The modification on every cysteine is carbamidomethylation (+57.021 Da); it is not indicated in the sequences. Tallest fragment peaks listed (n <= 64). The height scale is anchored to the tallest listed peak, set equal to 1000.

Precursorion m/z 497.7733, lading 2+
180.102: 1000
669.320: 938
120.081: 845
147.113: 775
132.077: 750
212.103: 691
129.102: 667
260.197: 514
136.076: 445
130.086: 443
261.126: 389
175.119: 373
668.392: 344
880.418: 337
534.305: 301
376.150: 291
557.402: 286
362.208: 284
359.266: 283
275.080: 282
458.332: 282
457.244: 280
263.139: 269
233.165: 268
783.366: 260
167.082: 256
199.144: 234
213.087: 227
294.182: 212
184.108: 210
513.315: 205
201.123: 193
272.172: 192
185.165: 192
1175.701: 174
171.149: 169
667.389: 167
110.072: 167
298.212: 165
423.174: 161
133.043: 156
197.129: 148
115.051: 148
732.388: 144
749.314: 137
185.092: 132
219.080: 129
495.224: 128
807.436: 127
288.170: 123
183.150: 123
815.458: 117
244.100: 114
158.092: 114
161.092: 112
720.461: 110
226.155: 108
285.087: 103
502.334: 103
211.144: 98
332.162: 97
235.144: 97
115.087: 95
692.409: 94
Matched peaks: 147.113 [y1], 260.197 [y2], 359.266 [y3], 458.332 [y4], 557.402 [y5], 720.461 [y6], 275.080 [b2], 129.102 [y1-H2O], 130.086 [y1-NH3], 133.043 [immonium C(cam)], 136.076 [immonium Y]
Best match: NCYVVVLK
Assignment confidence: 99%
Next best: none
Molecular formula: C45H75N11O12S | Theoretical neutral mass: 993.5317 Da | Error: +0.3 ppm | Cleavages seen: 6 of 7 | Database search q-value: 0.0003 | Neutral mass: 993.532 Da

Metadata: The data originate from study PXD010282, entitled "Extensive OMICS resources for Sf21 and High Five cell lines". The study covers Spodoptera frugiperda and Trichoplusia ni. The sample: strain: Sf21; material: cells; extract: tryptic peptides, high pH reversed-phase prefractionated; method: MaxQuant Andromeda peak list, HCD FTMS. The proteins had been digested by trypsin. Note that fragments of known charge are reported as if singly charged.